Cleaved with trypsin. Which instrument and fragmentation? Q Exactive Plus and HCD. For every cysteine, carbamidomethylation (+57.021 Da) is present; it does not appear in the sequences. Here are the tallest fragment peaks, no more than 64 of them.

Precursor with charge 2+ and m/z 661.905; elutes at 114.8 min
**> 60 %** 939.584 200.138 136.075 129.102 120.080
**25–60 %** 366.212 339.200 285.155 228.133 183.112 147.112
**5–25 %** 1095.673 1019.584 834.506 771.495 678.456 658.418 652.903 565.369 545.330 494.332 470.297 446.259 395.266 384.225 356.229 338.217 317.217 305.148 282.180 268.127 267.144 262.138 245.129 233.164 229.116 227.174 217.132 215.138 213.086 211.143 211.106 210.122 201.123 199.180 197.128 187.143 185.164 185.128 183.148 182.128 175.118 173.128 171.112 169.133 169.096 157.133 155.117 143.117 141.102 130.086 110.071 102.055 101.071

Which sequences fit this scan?
QVGVPALLVALN(+0.98)K 99%

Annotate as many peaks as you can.
101.071  a1
129.102  y1-H2O
130.086  y1-NH3
147.112  y1
200.138  a2
210.122  b2-H2O
211.106  b2-NH3
228.133  b2
262.138  y2
267.144  b3-H2O
268.127  b3-NH3
282.180  internal-PAL
285.155  b3
356.229  a4
366.212  b4-H2O
384.225  b4
395.266  internal-PALL
446.259  y4
470.297  y9 2+
494.332  internal-PALLV
545.330  y5
565.369  internal-PALLVA
652.903  precursor-H2O 2+
658.418  y6
771.495  y7
939.584  y9
1095.673  y11

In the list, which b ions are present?
b2, b3 and b4.

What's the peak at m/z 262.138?
That's y2 at m/z 262.138, in other words the last 2 residues (NK), charge 1+.

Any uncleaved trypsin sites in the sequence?
None were missed.

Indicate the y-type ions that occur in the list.
y1, y2, y4, y5, y6, y7, y9 and y11.